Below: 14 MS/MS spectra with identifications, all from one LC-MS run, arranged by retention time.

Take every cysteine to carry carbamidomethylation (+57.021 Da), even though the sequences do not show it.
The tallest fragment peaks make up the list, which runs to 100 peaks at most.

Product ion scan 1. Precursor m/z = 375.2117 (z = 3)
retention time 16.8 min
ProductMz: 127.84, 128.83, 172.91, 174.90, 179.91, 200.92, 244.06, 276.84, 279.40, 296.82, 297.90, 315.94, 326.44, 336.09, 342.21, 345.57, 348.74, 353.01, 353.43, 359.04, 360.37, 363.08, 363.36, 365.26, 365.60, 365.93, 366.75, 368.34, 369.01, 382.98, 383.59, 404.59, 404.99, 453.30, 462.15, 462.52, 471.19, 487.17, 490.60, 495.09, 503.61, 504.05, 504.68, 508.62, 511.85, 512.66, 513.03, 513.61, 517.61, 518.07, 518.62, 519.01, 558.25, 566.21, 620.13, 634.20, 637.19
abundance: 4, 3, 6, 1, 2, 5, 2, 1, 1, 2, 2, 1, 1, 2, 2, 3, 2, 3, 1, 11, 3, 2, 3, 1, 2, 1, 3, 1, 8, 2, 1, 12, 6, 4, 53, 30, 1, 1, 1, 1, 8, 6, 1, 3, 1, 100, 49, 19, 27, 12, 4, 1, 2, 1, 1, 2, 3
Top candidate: VTDHIAKPSR
Confidence: very high, 99%
Modifications: none; Elemental formula: C48H82N16O15
Fragment annotation: 172.91: a2, 200.92: b2, 359.04: y3, 369.01: precursor-H2O+++, 404.59: y7++, 462.15: y8++, 503.61: y9-H2O++, 512.66: y9++, 558.25: y5, 637.19: b6

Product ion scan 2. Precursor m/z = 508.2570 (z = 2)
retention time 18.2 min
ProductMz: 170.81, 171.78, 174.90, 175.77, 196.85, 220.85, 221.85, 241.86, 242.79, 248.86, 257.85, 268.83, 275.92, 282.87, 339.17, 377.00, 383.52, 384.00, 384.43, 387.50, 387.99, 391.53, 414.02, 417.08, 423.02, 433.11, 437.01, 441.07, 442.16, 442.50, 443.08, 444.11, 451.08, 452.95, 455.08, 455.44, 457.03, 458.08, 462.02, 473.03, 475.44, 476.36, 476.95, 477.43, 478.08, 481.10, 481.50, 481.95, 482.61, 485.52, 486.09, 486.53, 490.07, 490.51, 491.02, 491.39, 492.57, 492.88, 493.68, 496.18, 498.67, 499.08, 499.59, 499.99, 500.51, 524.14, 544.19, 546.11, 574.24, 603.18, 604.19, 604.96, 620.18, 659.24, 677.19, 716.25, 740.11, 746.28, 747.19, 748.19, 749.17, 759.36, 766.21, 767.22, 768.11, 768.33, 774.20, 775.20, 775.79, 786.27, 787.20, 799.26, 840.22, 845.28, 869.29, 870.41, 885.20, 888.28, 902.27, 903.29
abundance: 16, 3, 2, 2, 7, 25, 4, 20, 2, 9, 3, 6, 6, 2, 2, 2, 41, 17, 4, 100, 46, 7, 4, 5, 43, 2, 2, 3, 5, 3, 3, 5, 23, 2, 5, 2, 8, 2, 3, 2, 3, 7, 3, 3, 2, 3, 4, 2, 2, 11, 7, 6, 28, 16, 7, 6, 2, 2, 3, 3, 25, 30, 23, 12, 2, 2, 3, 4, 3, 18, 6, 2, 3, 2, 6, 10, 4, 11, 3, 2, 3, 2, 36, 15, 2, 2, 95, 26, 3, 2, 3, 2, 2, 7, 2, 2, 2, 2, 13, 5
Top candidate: IGAPGGGTEEK
Confidence: very high, 99%
Modifications: none; Elemental formula: C42H70N12O17
Fragment annotation: 170.81: b2, 241.86: b3, 275.92: y2, 387.50: y8++, 423.02: y9++, 499.08: precursor-H2O++, 603.18: y6-NH3, 604.19: y6-NH3 isotope, 620.18: y6, 677.19: y7, 740.11: b9, 774.20: y8, 775.20: y8 isotope, 845.28: y9, 869.29: b10, 902.27: y10, 903.29: y10 isotope

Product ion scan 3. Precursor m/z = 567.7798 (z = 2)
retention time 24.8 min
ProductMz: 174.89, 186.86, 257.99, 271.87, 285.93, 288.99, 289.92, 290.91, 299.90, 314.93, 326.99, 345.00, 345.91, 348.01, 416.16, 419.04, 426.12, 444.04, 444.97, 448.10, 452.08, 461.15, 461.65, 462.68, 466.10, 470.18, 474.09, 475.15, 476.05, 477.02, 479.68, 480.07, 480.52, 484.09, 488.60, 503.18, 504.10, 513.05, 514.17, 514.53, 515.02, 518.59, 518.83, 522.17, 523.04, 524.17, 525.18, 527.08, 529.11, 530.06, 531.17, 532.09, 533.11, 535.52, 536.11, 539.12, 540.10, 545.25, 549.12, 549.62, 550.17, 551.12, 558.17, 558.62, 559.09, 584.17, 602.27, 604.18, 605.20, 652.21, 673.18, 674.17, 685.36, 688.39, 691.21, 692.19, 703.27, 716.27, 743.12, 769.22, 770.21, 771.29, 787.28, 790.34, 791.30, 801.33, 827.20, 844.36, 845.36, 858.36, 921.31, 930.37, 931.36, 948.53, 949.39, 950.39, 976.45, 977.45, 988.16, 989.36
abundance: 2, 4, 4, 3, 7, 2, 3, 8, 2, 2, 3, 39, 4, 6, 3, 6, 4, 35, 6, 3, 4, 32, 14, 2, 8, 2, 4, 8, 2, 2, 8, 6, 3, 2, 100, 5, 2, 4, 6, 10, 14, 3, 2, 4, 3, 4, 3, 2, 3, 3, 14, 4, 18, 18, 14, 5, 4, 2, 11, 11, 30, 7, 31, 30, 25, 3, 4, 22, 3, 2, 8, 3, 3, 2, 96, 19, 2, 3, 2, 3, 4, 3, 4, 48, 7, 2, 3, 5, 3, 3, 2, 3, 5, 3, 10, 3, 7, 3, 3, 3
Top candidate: SAWVSANAGSGK
Confidence: very high, 99%
Modifications: none; Elemental formula: C48H75N15O17
Fragment annotation: 326.99: b3-H2O, 345.00: b3, 348.01: y4, 416.16: a4, 419.04: y5, 426.12: b4-H2O, 444.04: b4, 444.97: b4 isotope, 479.68: y10-H2O++, 488.60: y10++, 503.18: a5, 513.05: b5-H2O, 531.17: b5, 532.09: b5 isotope, 533.11: y6, 558.62: precursor-H2O++, 584.17: b6-H2O, 602.27: b6, 604.18: y7, 605.20: y7 isotope, 673.18: y8-H2O, 691.21: y8, 692.19: y8 isotope, 716.27: b7, 769.22: b8-H2O, 770.21: b8-NH3, 787.28: b8, 790.34: y9, 791.30: y9 isotope, 844.36: b9, 845.36: b9 isotope, 931.36: b10, 976.45: y10, 977.45: y10 isotope

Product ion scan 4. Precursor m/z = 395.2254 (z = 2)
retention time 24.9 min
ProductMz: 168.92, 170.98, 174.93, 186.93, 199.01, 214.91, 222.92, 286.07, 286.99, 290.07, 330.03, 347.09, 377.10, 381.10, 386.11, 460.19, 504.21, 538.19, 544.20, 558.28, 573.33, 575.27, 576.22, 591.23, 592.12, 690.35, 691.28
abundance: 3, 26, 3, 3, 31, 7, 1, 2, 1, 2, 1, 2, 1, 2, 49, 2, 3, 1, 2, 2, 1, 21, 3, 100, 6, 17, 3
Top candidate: VVSLTDR
Confidence: very high, 98%
Modifications: none; Elemental formula: C33H60N10O12
Fragment annotation: 170.98: a2, 174.93: y1, 199.01: b2, 286.07: b3, 290.07: y2, 381.10: b4-H2O, 386.11: precursor-H2O++, 504.21: y4, 591.23: y5, 592.12: y5 isotope, 690.35: y6, 691.28: y6 isotope

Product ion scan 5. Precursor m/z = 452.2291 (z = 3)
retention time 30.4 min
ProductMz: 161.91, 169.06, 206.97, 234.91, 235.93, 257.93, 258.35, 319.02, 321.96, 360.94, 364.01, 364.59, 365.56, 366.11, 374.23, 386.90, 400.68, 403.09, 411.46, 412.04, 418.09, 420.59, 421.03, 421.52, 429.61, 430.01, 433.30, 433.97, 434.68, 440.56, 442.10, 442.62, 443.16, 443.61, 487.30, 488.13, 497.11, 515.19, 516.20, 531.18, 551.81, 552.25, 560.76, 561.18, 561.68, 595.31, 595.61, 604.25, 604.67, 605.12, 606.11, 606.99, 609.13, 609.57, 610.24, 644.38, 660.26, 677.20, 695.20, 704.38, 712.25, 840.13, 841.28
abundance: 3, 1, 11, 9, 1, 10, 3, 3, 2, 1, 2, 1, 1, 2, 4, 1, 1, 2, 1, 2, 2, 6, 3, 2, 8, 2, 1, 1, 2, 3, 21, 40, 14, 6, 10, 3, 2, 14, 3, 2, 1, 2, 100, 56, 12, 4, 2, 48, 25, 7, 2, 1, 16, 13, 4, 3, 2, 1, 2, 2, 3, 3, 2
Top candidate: FSFDQSKPVGSR
Confidence: very high, 99%
Modifications: none; Elemental formula: C60H91N17O19
Fragment annotation: 206.97: a2, 234.91: b2, 257.93: y5++, 319.02: y3, 321.96: y6++, 418.09: y4, 429.61: y8++, 487.30: y9++, 515.19: y5, 516.20: y5 isotope, 560.76: y10++, 604.25: y11++, 840.13: b7, 841.28: b7 isotope

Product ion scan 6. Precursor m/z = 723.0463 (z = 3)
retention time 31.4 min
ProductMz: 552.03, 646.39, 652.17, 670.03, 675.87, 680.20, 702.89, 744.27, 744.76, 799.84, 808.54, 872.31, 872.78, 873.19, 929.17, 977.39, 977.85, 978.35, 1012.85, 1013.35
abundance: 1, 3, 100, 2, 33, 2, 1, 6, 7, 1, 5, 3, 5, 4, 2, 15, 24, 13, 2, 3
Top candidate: AAAPLQQPAAQQETFRPQSK
Confidence: high, 90%
Modifications: none; Elemental formula: C94H151N29O30
Fragment annotation: 652.17: y17+++, 675.87: y18+++, 744.76: y13++, 808.54: y14++, 872.78: y15++, 977.85: y17++, 1013.35: y18++

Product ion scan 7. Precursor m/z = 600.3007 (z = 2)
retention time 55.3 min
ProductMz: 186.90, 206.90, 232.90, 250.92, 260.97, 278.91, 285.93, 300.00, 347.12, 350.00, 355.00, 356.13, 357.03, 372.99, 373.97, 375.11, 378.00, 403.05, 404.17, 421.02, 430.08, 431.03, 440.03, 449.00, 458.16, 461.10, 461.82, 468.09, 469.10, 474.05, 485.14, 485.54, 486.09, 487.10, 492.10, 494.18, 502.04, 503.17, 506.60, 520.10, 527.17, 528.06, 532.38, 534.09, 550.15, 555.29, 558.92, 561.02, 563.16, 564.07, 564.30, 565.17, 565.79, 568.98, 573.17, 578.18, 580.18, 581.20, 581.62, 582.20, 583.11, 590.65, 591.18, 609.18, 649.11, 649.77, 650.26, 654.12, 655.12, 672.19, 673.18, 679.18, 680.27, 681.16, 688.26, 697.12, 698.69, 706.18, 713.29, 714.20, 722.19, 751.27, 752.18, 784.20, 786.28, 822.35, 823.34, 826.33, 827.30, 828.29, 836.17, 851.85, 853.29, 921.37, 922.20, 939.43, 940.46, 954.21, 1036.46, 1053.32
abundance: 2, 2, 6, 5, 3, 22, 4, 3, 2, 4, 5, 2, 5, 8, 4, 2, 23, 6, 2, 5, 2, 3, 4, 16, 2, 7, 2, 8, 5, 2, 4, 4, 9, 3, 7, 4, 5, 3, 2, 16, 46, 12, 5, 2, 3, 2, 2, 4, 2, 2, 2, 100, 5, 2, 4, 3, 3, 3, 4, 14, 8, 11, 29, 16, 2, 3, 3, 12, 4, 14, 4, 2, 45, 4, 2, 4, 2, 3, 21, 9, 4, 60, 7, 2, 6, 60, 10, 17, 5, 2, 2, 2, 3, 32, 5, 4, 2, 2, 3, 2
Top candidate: YDVAAADFTVK
Confidence: very high, 99%
Modifications: none; Elemental formula: C55H82N12O18
Fragment annotation: 250.92: a2, 260.97: b2-H2O, 278.91: b2, 347.12: y3, 350.00: a3, 378.00: b3, 421.02: a4, 431.03: b4-H2O, 449.00: b4, 494.18: y4, 502.04: b5-H2O, 520.10: b5, 563.16: a6, 573.17: b6-H2O, 609.18: y5, 680.27: y6, 681.16: y6 isotope, 688.26: b7-H2O, 706.18: b7, 751.27: y7, 752.18: y7 isotope, 822.35: y8, 823.34: y8 isotope, 853.29: b8, 921.37: y9, 922.20: y9 isotope, 954.21: b9, 1036.46: y10, 1053.32: b10

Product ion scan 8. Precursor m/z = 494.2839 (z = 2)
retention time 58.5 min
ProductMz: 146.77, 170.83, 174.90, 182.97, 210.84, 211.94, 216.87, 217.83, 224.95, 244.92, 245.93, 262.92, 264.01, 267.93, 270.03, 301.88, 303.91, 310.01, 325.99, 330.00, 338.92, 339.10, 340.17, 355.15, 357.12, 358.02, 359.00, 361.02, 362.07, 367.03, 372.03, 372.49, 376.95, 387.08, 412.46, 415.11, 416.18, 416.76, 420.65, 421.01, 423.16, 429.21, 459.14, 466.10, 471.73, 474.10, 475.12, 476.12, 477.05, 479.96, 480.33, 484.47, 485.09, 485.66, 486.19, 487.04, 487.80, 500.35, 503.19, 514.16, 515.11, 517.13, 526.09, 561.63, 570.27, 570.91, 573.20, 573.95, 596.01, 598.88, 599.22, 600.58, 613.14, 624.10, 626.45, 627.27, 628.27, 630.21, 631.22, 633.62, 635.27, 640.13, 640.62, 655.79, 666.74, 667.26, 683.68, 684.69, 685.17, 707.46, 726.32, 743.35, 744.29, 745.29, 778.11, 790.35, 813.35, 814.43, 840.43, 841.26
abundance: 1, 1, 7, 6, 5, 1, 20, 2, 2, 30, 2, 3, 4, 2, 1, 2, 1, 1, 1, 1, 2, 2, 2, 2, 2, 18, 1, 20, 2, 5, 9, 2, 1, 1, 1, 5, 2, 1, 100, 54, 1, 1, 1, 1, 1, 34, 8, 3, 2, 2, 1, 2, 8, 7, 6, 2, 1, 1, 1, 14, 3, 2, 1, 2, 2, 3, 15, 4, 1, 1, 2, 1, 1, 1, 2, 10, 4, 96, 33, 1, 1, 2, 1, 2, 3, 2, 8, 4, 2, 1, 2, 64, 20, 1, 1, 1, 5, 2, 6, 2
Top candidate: FPIGVIGER
Confidence: very high, 99%
Modifications: none; Elemental formula: C46H74N12O12
Fragment annotation: 174.90: y1, 216.87: a2, 244.92: b2, 358.02: b3, 359.00: b3 isotope, 361.02: y3, 362.07: y3 isotope, 372.03: y7++, 415.11: b4, 416.18: b4 isotope, 420.65: y8++, 474.10: y4, 475.12: y4 isotope, 485.09: precursor-H2O++, 514.16: b5, 515.11: b5 isotope, 573.20: y5, 627.27: b6, 628.27: b6 isotope, 630.21: y6, 631.22: y6 isotope, 743.35: y7, 744.29: y7 isotope, 813.35: b8, 814.43: b8 isotope, 840.43: y8, 841.26: y8 isotope

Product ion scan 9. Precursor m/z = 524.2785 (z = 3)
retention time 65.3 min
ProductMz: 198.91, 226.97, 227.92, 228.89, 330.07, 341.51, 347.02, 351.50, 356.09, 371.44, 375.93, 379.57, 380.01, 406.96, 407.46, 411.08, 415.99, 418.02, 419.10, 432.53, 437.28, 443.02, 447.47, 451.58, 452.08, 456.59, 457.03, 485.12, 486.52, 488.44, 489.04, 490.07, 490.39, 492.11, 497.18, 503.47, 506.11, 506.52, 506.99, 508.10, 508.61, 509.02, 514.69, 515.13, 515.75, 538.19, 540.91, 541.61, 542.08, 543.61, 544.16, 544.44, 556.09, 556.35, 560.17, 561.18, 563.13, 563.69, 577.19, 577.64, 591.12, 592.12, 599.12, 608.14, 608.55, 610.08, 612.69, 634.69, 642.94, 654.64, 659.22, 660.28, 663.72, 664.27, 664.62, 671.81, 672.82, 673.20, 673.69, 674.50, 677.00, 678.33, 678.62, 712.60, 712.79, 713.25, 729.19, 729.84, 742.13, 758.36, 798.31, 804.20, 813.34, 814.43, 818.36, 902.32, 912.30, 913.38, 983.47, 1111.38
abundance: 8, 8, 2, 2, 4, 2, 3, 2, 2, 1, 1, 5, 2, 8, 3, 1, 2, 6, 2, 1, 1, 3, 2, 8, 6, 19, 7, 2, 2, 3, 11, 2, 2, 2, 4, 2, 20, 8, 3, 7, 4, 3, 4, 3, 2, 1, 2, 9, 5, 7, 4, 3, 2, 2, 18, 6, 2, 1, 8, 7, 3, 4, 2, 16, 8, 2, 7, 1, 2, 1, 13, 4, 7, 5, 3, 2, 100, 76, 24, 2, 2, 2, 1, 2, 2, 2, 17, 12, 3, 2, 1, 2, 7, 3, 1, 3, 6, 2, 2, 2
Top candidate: HFGITADAVVAAAEAK
Confidence: very high, 99%
Modifications: none; Elemental formula: C70H111N19O22
Fragment annotation: 347.02: y3, 379.57: y8++, 418.02: y4, 419.10: y4 isotope, 456.59: b9++, 489.04: y5, 490.07: y5 isotope, 506.11: b10++, 541.61: b11++, 556.09: b5, 560.17: y6, 561.18: y6 isotope, 577.19: b12++, 612.69: b13++, 659.22: y7, 660.28: y7 isotope, 742.13: b7, 758.36: y8, 813.34: b8, 814.43: b8 isotope, 912.30: b9, 913.38: b9 isotope

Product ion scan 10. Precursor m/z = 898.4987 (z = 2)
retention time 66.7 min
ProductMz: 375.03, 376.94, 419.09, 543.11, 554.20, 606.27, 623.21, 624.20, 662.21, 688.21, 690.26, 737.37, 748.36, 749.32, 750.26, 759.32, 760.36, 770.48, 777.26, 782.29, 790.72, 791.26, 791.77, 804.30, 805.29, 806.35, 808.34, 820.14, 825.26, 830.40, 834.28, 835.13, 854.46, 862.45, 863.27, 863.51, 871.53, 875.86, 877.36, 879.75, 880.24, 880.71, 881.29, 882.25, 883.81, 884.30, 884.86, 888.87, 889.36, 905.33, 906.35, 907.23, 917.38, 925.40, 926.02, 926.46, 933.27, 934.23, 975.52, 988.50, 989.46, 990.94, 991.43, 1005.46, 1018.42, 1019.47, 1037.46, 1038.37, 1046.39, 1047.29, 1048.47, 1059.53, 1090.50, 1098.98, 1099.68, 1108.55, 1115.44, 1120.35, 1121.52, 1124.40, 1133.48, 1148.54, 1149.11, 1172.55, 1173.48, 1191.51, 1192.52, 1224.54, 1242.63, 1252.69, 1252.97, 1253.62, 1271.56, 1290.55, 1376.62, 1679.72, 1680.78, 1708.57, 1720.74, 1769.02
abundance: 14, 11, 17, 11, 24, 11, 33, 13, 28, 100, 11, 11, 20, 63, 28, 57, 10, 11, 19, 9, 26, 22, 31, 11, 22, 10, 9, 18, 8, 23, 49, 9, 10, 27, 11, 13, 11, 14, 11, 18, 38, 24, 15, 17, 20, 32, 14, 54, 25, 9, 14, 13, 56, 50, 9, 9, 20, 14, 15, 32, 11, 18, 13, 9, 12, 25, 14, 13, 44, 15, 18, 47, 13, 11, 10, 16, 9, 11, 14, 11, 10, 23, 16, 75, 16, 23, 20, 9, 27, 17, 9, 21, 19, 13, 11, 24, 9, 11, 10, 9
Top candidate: ISAGPVVIAASAAPETVSR
Confidence: high, 90%
Modifications: none; Elemental formula: C78H134N22O26
Fragment annotation: 606.27: b7-H2O, 688.21: y6, 737.37: b8, 759.32: y7, 760.36: y7 isotope, 808.34: b9, 830.40: y8, 889.36: precursor-H2O++, 917.38: y9, 988.50: y10, 989.46: y10 isotope, 1019.47: b12-H2O, 1037.46: b12, 1059.53: y11, 1090.50: b13-H2O, 1108.55: b13, 1172.55: y12, 1173.48: y12 isotope, 1253.62: y13-H2O, 1271.56: y13

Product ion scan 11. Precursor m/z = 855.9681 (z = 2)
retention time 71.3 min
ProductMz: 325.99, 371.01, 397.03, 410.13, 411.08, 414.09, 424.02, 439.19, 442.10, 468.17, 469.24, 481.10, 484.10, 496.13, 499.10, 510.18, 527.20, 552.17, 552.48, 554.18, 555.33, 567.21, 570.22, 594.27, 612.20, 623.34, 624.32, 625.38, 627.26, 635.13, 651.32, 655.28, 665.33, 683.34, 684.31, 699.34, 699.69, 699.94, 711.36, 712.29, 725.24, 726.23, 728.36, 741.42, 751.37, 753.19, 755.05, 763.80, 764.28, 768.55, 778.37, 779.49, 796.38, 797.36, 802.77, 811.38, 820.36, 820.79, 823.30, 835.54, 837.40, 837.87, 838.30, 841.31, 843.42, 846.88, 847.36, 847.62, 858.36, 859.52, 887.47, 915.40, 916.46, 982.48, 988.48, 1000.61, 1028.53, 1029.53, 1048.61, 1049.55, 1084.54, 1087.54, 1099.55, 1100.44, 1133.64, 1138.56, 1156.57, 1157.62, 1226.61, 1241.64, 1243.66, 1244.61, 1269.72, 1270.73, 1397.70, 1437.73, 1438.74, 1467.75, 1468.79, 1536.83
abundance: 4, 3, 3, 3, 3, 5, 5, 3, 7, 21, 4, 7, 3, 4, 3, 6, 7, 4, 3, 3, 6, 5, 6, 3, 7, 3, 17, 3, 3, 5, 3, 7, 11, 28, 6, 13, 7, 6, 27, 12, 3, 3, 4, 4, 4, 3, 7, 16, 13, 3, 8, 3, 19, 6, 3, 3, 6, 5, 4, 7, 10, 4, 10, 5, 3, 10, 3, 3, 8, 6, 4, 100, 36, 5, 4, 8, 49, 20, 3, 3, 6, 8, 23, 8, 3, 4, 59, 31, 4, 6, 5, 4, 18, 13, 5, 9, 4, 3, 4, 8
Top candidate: AIEGALGALGFSGVGHVR
Confidence: very high, 99%
Modifications: none; Elemental formula: C76H123N23O22
Fragment annotation: 442.10: b5, 468.17: y4, 469.24: y4 isotope, 527.20: a6, 555.33: b6, 567.21: y5, 594.27: b7-H2O, 612.20: b7, 624.32: y6, 625.38: y6 isotope, 655.28: a8, 665.33: b8-H2O, 683.34: b8, 684.31: b8 isotope, 699.34: y15++, 711.36: y7, 712.29: y7 isotope, 763.80: y16++, 778.37: b9-H2O, 779.49: b9-H2O isotope, 796.38: b9, 797.36: b9 isotope, 846.88: precursor-H2O++, 858.36: y8, 915.40: y9, 916.46: y9 isotope, 982.48: b11-H2O, 1000.61: b11, 1028.53: y10, 1029.53: y10 isotope, 1087.54: b12, 1099.55: y11, 1100.44: y11 isotope, 1138.56: y12-H2O, 1156.57: y12, 1157.62: y12 isotope, 1243.66: b14, 1244.61: b14 isotope, 1269.72: y13, 1270.73: y13 isotope, 1397.70: y15, 1437.73: b16, 1438.74: b16 isotope, 1536.83: b17

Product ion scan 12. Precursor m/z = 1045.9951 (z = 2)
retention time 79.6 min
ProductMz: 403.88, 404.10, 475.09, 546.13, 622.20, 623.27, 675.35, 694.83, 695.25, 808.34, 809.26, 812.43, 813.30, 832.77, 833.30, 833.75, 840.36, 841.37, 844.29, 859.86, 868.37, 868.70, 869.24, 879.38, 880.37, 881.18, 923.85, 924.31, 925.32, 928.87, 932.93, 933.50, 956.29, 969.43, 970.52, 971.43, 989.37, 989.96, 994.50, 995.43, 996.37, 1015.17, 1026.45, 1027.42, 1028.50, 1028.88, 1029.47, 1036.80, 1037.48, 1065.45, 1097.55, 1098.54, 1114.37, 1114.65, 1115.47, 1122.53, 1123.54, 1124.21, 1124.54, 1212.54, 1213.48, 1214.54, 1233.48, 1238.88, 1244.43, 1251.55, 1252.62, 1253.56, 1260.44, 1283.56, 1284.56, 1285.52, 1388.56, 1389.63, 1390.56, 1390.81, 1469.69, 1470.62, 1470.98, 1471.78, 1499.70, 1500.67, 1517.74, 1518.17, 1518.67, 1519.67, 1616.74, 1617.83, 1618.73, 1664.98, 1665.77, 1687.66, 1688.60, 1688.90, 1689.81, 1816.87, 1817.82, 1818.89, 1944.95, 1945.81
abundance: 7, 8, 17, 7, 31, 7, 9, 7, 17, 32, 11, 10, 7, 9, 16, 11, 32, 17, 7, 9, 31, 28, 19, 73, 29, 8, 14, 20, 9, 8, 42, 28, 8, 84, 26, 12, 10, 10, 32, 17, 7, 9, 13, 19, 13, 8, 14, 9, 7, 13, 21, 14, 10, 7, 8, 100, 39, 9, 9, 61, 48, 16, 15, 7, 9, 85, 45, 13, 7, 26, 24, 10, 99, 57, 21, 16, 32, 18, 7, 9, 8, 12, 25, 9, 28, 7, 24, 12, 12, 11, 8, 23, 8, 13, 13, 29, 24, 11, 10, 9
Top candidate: ILEAFEHEGADAWFAEGAK
Confidence: very high, 99%
Modifications: none; Elemental formula: C96H135N23O30
Fragment annotation: 404.10: y4, 475.09: y5, 622.20: y6, 623.27: y6 isotope, 675.35: a6, 694.83: y13++, 808.34: y7, 809.26: y7 isotope, 812.43: a7, 832.77: y15++, 840.36: b7, 841.37: b7 isotope, 844.29: b15++, 868.37: y16++, 879.38: y8, 880.37: y8 isotope, 932.93: y17++, 969.43: b8, 970.52: b8 isotope, 989.37: y18++, 994.50: y9, 995.43: y9 isotope, 1026.45: b9, 1065.45: y10, 1097.55: b10, 1098.54: b10 isotope, 1122.53: y11, 1123.54: y11 isotope, 1212.54: b11, 1213.48: b11 isotope, 1251.55: y12, 1252.62: y12 isotope, 1283.56: b12, 1284.56: b12 isotope, 1388.56: y13, 1389.63: y13 isotope, 1469.69: b13, 1470.62: b13 isotope, 1499.70: y14-H2O, 1517.74: y14, 1616.74: b14, 1617.83: b14 isotope, 1687.66: b15, 1688.60: b15 isotope, 1816.87: b16, 1817.82: b16 isotope, 1944.95: b18, 1945.81: b18 isotope

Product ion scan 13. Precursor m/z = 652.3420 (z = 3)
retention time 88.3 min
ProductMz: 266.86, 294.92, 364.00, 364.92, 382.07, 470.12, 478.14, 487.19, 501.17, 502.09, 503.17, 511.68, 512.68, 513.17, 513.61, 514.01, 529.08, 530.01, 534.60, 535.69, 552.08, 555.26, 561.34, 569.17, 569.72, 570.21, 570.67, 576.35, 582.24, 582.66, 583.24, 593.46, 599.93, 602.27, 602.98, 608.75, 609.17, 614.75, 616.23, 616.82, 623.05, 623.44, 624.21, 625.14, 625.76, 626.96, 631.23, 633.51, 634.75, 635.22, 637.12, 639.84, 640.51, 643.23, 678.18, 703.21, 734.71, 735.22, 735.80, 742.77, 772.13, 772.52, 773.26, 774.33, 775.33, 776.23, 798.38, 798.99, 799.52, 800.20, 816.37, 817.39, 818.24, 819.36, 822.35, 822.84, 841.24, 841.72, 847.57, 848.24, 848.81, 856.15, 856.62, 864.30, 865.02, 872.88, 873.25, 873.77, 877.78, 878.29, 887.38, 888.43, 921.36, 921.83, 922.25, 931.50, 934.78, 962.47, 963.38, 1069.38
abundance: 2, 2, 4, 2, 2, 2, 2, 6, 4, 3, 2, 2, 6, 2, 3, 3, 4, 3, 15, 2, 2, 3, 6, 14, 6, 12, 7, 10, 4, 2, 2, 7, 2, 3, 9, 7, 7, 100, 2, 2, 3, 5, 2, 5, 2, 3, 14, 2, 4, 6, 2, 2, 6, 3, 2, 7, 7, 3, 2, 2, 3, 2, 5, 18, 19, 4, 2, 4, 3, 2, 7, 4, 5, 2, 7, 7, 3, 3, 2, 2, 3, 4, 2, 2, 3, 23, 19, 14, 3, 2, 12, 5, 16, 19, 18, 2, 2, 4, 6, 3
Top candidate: IPTTM[Oxidation]EELHALTDQIVK
Confidence: very high, 99%
Modifications: oxidation on M5; Elemental formula: C85H143N21O29S
Fragment annotation: 487.19: y4, 534.60: b9++, 569.17: y10++, 576.35: y15-H2O+++, 602.27: y5, 614.75: y16+++, 703.21: y6, 816.37: y7, 817.39: y7 isotope, 818.24: b7, 819.36: b7 isotope, 872.88: y15++, 887.38: y8, 888.43: y8 isotope, 921.83: y16++

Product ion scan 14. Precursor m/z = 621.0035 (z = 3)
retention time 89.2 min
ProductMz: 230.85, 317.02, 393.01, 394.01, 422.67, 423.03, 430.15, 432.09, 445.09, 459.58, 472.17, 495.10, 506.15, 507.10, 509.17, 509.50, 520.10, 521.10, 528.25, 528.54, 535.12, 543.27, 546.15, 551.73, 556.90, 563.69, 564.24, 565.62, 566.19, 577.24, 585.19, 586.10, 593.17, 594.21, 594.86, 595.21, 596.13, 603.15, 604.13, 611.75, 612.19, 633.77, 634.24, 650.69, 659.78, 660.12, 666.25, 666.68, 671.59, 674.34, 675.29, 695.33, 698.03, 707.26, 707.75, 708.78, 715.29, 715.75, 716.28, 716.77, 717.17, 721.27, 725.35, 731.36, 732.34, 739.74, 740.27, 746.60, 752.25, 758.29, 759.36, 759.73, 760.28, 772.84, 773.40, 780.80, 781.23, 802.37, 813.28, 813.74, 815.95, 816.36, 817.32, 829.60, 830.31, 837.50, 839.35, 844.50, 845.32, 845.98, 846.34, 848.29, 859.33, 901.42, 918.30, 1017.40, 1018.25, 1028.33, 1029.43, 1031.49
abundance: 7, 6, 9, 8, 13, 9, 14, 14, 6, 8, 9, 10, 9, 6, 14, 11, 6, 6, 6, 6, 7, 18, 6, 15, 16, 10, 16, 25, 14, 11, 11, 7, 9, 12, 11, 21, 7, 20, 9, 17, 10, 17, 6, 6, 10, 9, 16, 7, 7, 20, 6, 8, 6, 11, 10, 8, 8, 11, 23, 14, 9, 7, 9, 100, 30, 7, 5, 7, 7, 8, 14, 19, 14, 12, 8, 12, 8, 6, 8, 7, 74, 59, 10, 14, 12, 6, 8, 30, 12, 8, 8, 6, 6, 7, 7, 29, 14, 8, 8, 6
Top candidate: TEDVTKDEVLGMIILGK
Confidence: very high, 99%
Modifications: none; Elemental formula: C81H141N19O28S
Fragment annotation: 422.67: y8++, 430.15: y4, 445.09: b4, 459.58: b8++, 472.17: y9++, 509.17: b9++, 543.27: y5, 546.15: b5, 556.90: b10-H2O++, 565.62: b10++, 594.21: b11++ or y11++, 659.78: b12++, 674.34: y6, 675.29: y6 isotope, 716.28: b13++, 731.36: y7, 732.34: y7 isotope, 772.84: b14++, 815.95: y15++, 829.60: b15++, 844.50: y8, 845.32: y8 isotope, 918.30: b8, 1017.40: b9, 1018.25: b9 isotope

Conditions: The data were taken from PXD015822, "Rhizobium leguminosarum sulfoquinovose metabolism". The sample was sourced from Rhizobium cf. leguminosarum. Conditions of this sample: material: whole cell lysate; treatment: sulfoquinovose. Digest: trypsin. Instrument: LTQ Orbitrap Elite; fragmentation: CID. MS2 resolution: low (0.5 m/z tolerance).